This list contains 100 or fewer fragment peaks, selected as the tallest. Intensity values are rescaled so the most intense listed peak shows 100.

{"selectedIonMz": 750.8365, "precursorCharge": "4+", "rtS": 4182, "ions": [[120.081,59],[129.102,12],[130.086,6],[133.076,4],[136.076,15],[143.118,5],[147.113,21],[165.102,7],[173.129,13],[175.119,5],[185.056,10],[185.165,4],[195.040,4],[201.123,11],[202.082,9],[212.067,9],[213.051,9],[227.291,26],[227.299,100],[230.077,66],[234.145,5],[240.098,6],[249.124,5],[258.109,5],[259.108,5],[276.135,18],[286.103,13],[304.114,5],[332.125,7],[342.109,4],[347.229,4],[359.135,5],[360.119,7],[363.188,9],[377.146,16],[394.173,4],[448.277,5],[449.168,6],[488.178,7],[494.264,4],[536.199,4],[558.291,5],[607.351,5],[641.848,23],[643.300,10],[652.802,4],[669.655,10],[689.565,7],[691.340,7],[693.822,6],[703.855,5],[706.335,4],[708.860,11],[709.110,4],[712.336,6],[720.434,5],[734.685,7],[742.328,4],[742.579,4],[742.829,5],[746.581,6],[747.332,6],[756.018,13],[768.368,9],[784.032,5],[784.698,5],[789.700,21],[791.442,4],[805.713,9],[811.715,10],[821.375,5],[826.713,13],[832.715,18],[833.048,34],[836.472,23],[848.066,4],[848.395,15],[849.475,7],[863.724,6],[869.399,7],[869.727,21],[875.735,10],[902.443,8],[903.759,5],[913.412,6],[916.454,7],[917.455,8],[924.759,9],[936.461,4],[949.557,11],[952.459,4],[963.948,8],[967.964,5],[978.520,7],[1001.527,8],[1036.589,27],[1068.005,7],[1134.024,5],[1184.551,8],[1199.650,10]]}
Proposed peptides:
* DNFQETMEAMHIM(ox)GFSHEEILSM(ox)LK (high, 85%)
* DNFQETMEAM(ox)HIMGFSHEEILSM(ox)LK (very low, 10%)
These differ only in where the modification sits.
Modifications: oxidation on M13 and oxidation on M23; Elemental formula: C128H198N32O43S4; Theoretical neutral mass: 2999.3173 Da; Precursor mass error: -0.1 ppm; Bond coverage: 16 of 24; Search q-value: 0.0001; Taxon: Homo sapiens; Precursor neutral mass: 2999.317 Da
Peak assignments (top candidate):
mz,ion
120.081,immonium F
129.102,y1-H2O
130.086,y1-NH3
147.113,y1
202.082,a2
212.067,b2-H2O
213.051,b2-NH3
230.077,b2
359.135,b3-H2O
360.119,b3-NH3
377.146,b3
488.178,b4-NH3
494.264,y4
558.291,y9^2+
607.351,y5
703.855,y12^2+
712.336,y18^3+
720.434,y6
746.581,precursor-NH3^4+
756.018,y19^3+
768.368,y13-H2O^2+
789.700,y20^3+
832.715,y21^3+
833.048,y21^3+ isotope
849.475,y7
902.443,y15^2+
967.964,y16^2+
978.520,y8
1068.005,y18^2+

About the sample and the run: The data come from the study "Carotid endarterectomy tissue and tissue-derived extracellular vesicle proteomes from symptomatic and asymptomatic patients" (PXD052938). The biological source of the sample is Homo sapiens. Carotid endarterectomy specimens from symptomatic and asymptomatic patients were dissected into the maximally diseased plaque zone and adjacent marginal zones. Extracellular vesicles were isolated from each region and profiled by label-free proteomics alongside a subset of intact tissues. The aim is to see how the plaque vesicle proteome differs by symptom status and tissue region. Proteins were subjected to digestion with trypsin. Measured on Orbitrap Exploris 480 (HCD).